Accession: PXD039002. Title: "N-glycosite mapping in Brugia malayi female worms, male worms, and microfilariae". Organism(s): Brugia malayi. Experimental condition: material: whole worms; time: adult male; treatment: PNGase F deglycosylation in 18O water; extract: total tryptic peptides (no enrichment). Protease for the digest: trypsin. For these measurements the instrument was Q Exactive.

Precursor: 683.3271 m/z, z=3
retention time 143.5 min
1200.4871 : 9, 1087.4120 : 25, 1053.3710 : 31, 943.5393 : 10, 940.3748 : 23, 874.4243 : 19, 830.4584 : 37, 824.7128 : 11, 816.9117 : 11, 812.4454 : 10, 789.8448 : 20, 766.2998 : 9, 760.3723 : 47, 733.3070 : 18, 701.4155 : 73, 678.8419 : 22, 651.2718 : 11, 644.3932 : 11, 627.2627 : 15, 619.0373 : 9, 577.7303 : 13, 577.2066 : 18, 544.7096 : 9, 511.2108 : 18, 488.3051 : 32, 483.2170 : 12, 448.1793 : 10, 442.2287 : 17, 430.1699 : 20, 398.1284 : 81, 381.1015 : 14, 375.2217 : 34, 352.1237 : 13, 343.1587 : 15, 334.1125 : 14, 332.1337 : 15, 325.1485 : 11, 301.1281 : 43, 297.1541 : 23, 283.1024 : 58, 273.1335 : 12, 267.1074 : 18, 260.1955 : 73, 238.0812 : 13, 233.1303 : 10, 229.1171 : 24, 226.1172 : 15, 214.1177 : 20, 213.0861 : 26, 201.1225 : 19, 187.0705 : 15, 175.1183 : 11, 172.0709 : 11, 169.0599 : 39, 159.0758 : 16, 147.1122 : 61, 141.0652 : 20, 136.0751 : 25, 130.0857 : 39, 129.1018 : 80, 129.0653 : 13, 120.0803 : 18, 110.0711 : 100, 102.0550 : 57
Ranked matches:
#1 EGNDLYHEM[Oxidation]IEGGVIDLK (99%)
PTMs: oxidation on M9
Error: +1.3 ppm
Cleavages seen: 13 of 17
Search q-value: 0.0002
Protein: ATP synthase subunit beta (bma-atp-2, A0A0H5SQ34)
Residues: 262-279
Taxon: Brugia malayi
Interpreted peaks: 110.0711 [imm. H], 398.1284 [b4-H2O], 129.1018 [y1-H2O], 260.1955 [y2], 701.4155 [y7], 147.1122 [y1], 283.1024 [b3-H2O], 102.0550 [a1], 760.3723 [y13++], 301.1281 [int YH], 130.0857 [y1-NH3], 169.0599 [b2-H2O], 830.4584 [y8], 375.2217 [y3], 488.3051 [y4], 1087.4120 [b9-H2O], 136.0751 [imm. Y], 229.1171 [int DL], 940.3748 [b8-H2O], 678.8419 [y12++], 214.1177 [int GGV], 430.1699 [int YHE], 874.4243 [y15++], 201.1225 [int DL-CO], 511.2108 [b5-H2O], 267.1074 [int HE], 577.2066 [int YHEM[Oxidation]], 159.0758 [a2], 187.0705 [b2], 343.1587 [int NDL], 273.1335 [int YH-CO], 816.9117 [y14++], 644.3932 [y6], 172.0709 [int GN], 943.5393 [y9], 812.4454 [y8-H2O], 1200.4871 [b10-H2O]